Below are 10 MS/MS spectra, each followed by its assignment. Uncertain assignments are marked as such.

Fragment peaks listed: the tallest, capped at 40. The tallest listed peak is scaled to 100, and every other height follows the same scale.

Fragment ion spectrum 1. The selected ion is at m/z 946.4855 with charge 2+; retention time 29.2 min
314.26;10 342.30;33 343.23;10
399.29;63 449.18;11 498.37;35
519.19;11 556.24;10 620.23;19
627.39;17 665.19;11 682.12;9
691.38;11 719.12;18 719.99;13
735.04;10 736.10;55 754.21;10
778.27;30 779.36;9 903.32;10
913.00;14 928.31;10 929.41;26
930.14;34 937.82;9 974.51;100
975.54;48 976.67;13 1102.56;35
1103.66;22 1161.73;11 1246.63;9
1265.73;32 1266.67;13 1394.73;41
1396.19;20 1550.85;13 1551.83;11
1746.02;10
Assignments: 519.19: y5, 620.23: y6 +T, 691.38: y7 +A, 778.27: y8 +S, 974.51: y10 +PV, 1102.56: y11 +K, 1265.73: y12 +Y, 1394.73: y13 +E, 1550.85: y15 +GV, 342.30: b3 +(+27.99)-SLI, 399.29: b4 +G, 498.37: b5 +V, 627.39: b6 +E, 1746.02: b17, 314.26: a3, 937.82: p-H2O(2+), 779.36: y8+i, 975.54: y10+i, 1103.66: y11+i, 1266.67: y12+i, 1551.83: y15+i
Peptide call: (+27.99)-SLIGVEYKPVSATGAEDK
Probability: 0.85
Other possibilities: something unlisted - 0.15
Modifications: formylation on the N-terminus
Elemental formula: C83H134N20O30
Theoretical neutral mass: 1890.9575 Da
Protein: Bifunctional glutamate/proline--tRNA ligase (EPRS1, P07814)
Location: 944-961
Order not shown by the fragments: S1-I3, P9-V10, G14-D17

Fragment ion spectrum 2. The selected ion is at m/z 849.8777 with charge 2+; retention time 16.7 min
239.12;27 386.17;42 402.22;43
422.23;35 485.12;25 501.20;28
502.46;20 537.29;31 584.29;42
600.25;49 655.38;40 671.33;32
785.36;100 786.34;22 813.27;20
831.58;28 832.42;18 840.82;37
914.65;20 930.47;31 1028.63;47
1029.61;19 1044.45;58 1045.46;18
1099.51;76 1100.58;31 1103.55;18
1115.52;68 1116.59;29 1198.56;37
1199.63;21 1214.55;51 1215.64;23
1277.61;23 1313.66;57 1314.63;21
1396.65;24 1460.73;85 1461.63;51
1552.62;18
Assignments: 422.23: y3 +FQK, 537.29: y4 +D, 813.27: y6 +M(+15.99)E, 1028.63: y8 +NT, 1099.51: y9 +A, 1198.56: y10 +V, 1460.73: y12 +M(+31.99)V, 239.12: b2 +TH, 402.22: b3 +M(+31.99), 501.20: b4 +V, 600.25: b5 +V, 671.33: b6 +A, 785.36: b7 +N, 1277.61: b11, 1552.62: b13 +FQ, 1396.65: a12, 840.82: p-H2O(2+), 786.34: b7+i, 1029.61: y8+i, 1100.58: y9+i, 1199.63: y10+i, 1461.63: y12+i
Peptide call: THM(+31.99)VVANTM(+15.99)EDFQK
Probability: 0.90
Modifications: dioxidation on M3 and oxidation on M9
Elemental formula: C70H111N19O26S2
Theoretical neutral mass: 1697.7389 Da
Protein: Bifunctional glutamate/proline--tRNA ligase (EPRS1, P07814)
Location: 1422-1435
Order not shown by the fragments: T1-H2, M9-E10, F12-Q13

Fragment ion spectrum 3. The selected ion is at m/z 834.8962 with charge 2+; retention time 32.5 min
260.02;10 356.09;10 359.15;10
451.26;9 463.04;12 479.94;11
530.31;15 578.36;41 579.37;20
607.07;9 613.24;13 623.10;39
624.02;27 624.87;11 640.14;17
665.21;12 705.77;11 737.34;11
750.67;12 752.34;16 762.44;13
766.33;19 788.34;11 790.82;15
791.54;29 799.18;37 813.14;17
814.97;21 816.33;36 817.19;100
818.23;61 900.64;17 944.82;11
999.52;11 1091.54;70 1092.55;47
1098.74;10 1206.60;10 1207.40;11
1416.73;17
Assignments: 451.26: y3 +FER, 665.21: y5 +VD, 766.33: y6 +T, 1091.54: y9 +PID, 1206.60: y10 +D, 1416.73: y12 +PL, 463.04: b4, 578.36: b5 +D, 788.34: b7 +PI, 579.37: b5+i, 1092.55: y9+i
Peptide call: (+27.99)-SHPLDPIDTVDFER
Probability: 0.75
Other possibilities: something unlisted - 0.25

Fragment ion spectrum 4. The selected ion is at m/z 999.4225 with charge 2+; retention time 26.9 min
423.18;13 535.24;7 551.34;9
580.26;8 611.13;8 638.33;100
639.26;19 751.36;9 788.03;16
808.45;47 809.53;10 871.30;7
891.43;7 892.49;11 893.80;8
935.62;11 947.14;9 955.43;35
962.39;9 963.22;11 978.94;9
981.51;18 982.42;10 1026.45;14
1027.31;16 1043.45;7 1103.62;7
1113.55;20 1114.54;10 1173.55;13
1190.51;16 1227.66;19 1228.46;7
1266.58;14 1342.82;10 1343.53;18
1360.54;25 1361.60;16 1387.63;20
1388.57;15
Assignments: 423.18: y3 +M(+31.99)LK, 551.34: y4 +Q, 638.33: y5 +S, 751.36: y6 +I, 808.45: y7 +G, 955.43: y8 +M(+15.99), 1026.45: y9 +A, 1113.55: y10 +S, 1227.66: y11 +N, 1387.63: y12 +C(+57.02), 611.13: b5, 1043.45: b9, 1190.51: b10 +M(+15.99), 1360.54: b12 +GI, 1343.53: b12-NH3, 639.26: y5+i, 809.53: y7+i, 1114.54: y10+i, 1361.60: b12+i, 1388.57: y12+i
Peptide call: FGDYQC(+57.02)NSAM(+15.99)GISQM(+31.99)LK
Probability: 0.85
Other possibilities: something unlisted - 0.15
Modifications: carbamidomethylation on C6, oxidation on M10 and dioxidation on M15
Elemental formula: C82H128N22O30S3
Theoretical neutral mass: 1996.8329 Da
Protein: Arginine--tRNA ligase, cytoplasmic (RARS1, P54136)
Location: 110-126
Order not shown by the fragments: F1-Q5, M15-K17

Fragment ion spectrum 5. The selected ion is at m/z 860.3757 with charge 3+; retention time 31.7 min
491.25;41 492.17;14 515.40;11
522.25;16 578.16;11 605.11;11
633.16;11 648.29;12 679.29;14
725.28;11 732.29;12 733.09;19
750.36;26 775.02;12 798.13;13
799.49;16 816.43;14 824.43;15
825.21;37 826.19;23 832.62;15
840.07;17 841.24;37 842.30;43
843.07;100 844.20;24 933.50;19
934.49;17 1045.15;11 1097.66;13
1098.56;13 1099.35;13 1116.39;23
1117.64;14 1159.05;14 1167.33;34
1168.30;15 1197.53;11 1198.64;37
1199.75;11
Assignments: 840.07: y14(2+), 1045.15: y18(2+), 1167.33: y20(2+) +PF, 491.25: b4, 578.16: b5 +S, 679.29: b6 +T, 750.36: b7 +A, 1116.39: b10 +C(+47.98)NT, 1099.35: b10-NH3, 732.29: b7-H2O or y12(2+), 492.17: b4+i
Peptide call: VM(+15.99)PFSTAC(+47.98)NTPLSNFESHQNYK
Probability: 0.40
Other possibilities: something unlisted - 0.60

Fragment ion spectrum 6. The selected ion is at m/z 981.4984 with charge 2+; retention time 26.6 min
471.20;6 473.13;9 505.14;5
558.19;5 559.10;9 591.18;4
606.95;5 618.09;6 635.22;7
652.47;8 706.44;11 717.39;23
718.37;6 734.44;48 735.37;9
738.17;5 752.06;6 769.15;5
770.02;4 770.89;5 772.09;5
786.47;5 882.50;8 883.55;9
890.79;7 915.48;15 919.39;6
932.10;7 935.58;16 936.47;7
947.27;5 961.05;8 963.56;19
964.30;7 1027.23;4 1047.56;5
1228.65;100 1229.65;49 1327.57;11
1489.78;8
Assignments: 473.13: y3 +YYK, 786.47: y6 +ITV, 915.48: y7 +E, 1228.65: y10 +PTD, 1327.57: y11 +V, 635.22: b5, 734.44: b6 +V, 1047.56: b9 +PTD, 1489.78: b13, 505.14: b4-NH3, 618.09: b5-NH3, 717.39: b6-NH3, 706.44: a6, 718.37: b6-NH3+i, 735.37: b6+i, 1229.65: y10+i
Peptide call: KKC(+47.98)NLVPTDEITVYYK
Probability: 0.30
Other possibilities: something unlisted - 0.70

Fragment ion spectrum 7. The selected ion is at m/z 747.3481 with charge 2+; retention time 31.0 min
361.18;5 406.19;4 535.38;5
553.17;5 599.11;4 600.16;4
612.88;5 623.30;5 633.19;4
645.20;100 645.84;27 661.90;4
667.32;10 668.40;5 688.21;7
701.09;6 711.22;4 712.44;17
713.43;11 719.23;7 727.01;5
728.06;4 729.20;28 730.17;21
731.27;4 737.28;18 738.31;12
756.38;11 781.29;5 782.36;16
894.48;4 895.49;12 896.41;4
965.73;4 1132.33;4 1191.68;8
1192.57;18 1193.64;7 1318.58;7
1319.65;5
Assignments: 406.19: y3 +C(+57.02)AR, 553.17: y4 +F, 667.32: y5 +N, 782.36: y6 +N(+0.98), 895.49: y7 +I, 1192.57: y10 +PEA, 645.20: y11(2+) +P, 712.44: b7, 1319.65: b12, 535.38: y4-H2O, 668.40: y5+i, 896.41: y7+i, 1193.64: y10+i
Peptide call: GFPPEAIN(+0.98)NFC(+57.02)AR
Probability: 0.50
Other possibilities: GFPPEAINN(+0.98)FC(+57.02)AR - 0.35; something unlisted - 0.15
Protein: Glutamine--tRNA ligase (QARS1, P47897)
Location: 526-538

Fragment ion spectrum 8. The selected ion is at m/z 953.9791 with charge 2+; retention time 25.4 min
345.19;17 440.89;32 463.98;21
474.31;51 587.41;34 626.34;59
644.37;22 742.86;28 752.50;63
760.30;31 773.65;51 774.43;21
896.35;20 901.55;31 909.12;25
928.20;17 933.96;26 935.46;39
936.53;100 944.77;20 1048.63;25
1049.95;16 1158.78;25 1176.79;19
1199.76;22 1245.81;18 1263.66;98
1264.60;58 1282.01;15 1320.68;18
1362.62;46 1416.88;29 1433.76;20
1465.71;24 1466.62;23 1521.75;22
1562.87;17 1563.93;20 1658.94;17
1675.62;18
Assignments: 345.19: y3 +LGR, 587.41: y5 +IE, 773.65: y7 +SV, 901.55: y8 +Q, 1048.63: y9 +M(+15.99), 1176.79: y10 +Q, 1263.66: y11 +S, 1362.62: y12 +V, 644.37: b6, 1320.68: b12, 1562.87: b14 +IE, 626.34: b6-H2O, 474.31: y4 or b4, 1433.76: y13 or b13, 1264.60: y11+i, 1563.93: b14+i
Peptide call: (+27.99)-KTESAVSQM(+15.99)QSVIELGR
Probability: 0.85
Other possibilities: something unlisted - 0.15
Modifications: formylation on the N-terminus and oxidation on M9
Elemental formula: C78H135N23O30S
Theoretical neutral mass: 1905.9466 Da
Protein: Isoleucine--tRNA ligase, cytoplasmic (IARS1, P41252)
Location: 817-833
Order not shown by the fragments: K1-A5, S11-V12, I13-E14, L15-R17

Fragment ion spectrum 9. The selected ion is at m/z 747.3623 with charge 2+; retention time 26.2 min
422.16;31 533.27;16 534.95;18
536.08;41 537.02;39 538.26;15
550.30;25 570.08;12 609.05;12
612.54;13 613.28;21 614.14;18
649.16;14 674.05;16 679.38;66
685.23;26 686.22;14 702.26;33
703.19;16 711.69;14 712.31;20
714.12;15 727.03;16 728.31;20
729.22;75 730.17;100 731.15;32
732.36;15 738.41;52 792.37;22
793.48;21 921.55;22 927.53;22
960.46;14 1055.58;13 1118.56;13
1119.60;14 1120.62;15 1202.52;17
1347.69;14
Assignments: 422.16: y3 +FQK, 550.30: y4 +Q, 679.38: y5 +E, 792.37: y6 +L, 921.55: y7 +E, 613.28: y10(2+) +SSE, 702.26: b6, 1347.69: b11, 533.27: y4-NH3, 1119.60: y9-H2O, 685.23: b6-NH3, 1202.52: b10-NH3, 738.41: p-H2O(2+), 686.22: b6-NH3+i, 703.19: b6+i
Peptide call: (+27.99)-QLSSEELEQFQK
Probability: 0.85
Other possibilities: something unlisted - 0.15
Modifications: formylation on the N-terminus
Elemental formula: C64H100N16O25
Theoretical neutral mass: 1492.7046 Da
Protein: Isoleucine--tRNA ligase, cytoplasmic (IARS1, P41252)
Location: 918-929
Order not shown by the fragments: Q1-L2, S3-E5, F10-Q11

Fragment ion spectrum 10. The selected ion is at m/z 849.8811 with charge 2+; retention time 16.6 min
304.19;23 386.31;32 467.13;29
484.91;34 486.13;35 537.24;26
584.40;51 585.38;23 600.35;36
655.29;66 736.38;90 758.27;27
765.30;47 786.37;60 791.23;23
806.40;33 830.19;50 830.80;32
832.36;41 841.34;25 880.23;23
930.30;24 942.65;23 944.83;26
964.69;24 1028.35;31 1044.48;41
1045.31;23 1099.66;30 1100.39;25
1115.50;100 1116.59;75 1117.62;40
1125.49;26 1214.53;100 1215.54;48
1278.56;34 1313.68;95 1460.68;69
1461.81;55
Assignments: 537.24: y4, 930.30: y7 +TM(+31.99)E, 1044.48: y8 +N, 1115.50: y9 +A, 1214.53: y10 +V, 1313.68: y11 +V, 1460.68: y12 +M(+15.99), 386.31: b3 +THM(+15.99), 584.40: b5 +VV, 655.29: b6 +A, 467.13: b4-H2O, 585.38: b5+i, 1045.31: y8+i, 1116.59: y9+i, 1215.54: y10+i, 1461.81: y12+i
Peptide call: THM(+15.99)VVANTM(+31.99)EDFQK
Probability: 0.85
Other possibilities: something unlisted - 0.15
Modifications: oxidation on M3 and dioxidation on M9
Elemental formula: C70H111N19O26S2
Theoretical neutral mass: 1697.7389 Da
Protein: Bifunctional glutamate/proline--tRNA ligase (EPRS1, P07814)
Location: 1422-1435
Order not shown by the fragments: T1-H2, T8-E10, D11-K14

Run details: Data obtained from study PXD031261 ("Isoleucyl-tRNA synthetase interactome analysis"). Sample from Homo sapiens. The study maps the interactome of isoleucyl-tRNA synthetase (IARS1/IleRS) to see how it associates with the multi-synthetase complex and other proteins. Flag-tagged wild-type IleRS, a C-terminal-deleted IleRS and the UNE-I domain alone were expressed in HEK293T cells and affinity-purified for mass spectrometry. Conditions of this sample: strain: HEK293T; material: cells; extract: anti-Flag affinity purification eluate, in-gel tryptic digest. Proteolysis was carried out with trypsin. The spectra come from Orbitrap Fusion Lumos, and fragmentation was by CID. Fragment tolerance: 0.5 m/z.